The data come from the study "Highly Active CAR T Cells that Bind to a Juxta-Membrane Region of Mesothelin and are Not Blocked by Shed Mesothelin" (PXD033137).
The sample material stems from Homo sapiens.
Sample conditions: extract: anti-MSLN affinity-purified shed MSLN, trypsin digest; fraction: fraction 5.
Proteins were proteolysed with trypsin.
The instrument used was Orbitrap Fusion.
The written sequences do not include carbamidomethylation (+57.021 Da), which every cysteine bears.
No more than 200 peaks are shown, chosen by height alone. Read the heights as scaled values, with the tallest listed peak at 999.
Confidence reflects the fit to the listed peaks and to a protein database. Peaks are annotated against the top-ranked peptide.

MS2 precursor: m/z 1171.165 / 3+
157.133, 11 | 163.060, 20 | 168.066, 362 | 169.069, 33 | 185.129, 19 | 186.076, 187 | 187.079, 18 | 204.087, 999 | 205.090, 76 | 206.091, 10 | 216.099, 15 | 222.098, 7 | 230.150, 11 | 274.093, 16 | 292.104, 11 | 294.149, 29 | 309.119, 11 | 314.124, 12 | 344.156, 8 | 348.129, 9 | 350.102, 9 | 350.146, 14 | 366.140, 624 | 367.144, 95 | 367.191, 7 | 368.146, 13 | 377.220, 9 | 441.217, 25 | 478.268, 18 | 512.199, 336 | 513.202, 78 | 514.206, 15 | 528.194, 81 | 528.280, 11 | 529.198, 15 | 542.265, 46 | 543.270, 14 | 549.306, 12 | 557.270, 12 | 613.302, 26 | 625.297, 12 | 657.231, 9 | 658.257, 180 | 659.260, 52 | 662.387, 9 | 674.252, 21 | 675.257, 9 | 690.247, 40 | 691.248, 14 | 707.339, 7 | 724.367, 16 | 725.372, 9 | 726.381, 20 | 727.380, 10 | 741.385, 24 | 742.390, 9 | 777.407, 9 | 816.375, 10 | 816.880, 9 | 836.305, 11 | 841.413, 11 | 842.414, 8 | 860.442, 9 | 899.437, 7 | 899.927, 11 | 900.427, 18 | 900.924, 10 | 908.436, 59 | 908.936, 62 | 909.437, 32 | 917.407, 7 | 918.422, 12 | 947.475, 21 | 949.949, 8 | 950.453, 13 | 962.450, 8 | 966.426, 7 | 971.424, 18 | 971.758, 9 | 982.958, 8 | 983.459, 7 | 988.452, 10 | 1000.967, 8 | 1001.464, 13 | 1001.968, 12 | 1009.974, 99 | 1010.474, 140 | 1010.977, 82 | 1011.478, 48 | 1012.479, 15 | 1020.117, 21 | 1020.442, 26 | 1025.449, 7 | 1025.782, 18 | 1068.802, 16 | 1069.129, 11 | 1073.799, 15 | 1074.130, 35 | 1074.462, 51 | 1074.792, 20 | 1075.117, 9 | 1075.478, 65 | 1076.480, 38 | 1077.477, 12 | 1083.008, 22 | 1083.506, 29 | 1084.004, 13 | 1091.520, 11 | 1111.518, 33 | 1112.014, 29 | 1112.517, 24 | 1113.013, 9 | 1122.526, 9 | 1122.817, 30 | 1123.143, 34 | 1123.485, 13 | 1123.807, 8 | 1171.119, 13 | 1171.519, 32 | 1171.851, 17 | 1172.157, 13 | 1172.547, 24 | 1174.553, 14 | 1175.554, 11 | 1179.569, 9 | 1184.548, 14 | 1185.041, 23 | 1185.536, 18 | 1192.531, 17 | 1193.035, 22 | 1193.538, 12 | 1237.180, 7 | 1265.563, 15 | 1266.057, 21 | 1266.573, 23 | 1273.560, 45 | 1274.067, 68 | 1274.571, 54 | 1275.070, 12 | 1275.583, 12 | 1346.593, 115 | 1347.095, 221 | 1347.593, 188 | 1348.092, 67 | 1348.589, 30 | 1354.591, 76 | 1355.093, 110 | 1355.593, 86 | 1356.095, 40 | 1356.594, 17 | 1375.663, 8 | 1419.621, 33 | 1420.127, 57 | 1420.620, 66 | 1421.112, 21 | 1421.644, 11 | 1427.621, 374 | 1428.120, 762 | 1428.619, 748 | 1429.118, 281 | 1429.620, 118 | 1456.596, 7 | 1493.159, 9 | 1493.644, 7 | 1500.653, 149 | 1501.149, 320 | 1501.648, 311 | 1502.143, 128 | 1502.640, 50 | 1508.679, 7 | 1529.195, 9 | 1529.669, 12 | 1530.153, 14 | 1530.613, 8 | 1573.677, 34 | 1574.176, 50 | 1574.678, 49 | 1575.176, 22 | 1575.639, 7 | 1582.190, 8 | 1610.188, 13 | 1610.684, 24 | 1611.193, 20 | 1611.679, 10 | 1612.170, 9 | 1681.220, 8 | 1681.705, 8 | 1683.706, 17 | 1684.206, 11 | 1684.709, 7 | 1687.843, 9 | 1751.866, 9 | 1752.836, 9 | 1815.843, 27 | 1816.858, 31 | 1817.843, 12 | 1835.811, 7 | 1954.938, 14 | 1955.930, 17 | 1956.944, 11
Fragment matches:
  294.149 y2+
  441.217 y3+
  542.265 y4+
  613.302 y5+
  726.381 y6+
  841.413 y7+
  185.129 b2+
  528.280 b5+
  741.385 b7+
  230.150 y2-CH4SO+
  377.220 y3-CH4SO+
  478.268 y4-CH4SO+
  549.306 y5-CH4SO+
  662.387 y6-CH4SO+
  625.297 b6-NH3+
  724.367 b7-NH3+
  157.133 a2+
  168.066 ox HexNAc-2H2O
  186.076 ox HexNAc-H2O
  204.087 ox HexNAc
  366.140 ox HexHexNAc
  512.199 ox HexHexNAcFuc
  528.194 ox Hex2HexNAc
  1184.548 Y3++
  1265.563 Y4++
  1346.593 Y5++
  216.099 internal-SQ
  344.156 internal-SQQ
  169.069 ox HexNAc-2H2O isotope
  187.079 ox HexNAc-H2O isotope
  205.090 ox HexNAc isotope
  206.091 ox HexNAc 2nd isotope
  367.144 ox HexHexNAc isotope
  368.146 ox HexHexNAc 2nd isotope
  513.202 ox HexHexNAcFuc isotope
  514.206 ox HexHexNAcFuc 2nd isotope
  529.198 ox Hex2HexNAc isotope
  543.270 y4+ isotope
  725.372 b7-NH3+ isotope
  727.380 y6+ isotope
  742.390 b7+ isotope
  842.414 y7+ isotope
  1185.041 Y3++ isotope
  1185.536 Y3++ 2nd isotope
  1266.057 Y4++ isotope
  1347.095 Y5++ isotope
  1347.593 Y5++ 2nd isotope
  1348.092 Y5++ 3rd isotope
Putative IDs:
1) ALSQQNVSMDLATFM[+15.9949]K with an N-glycan of about 1712 Da, composition not settled [good]
Neutral mass: 3510.473 Da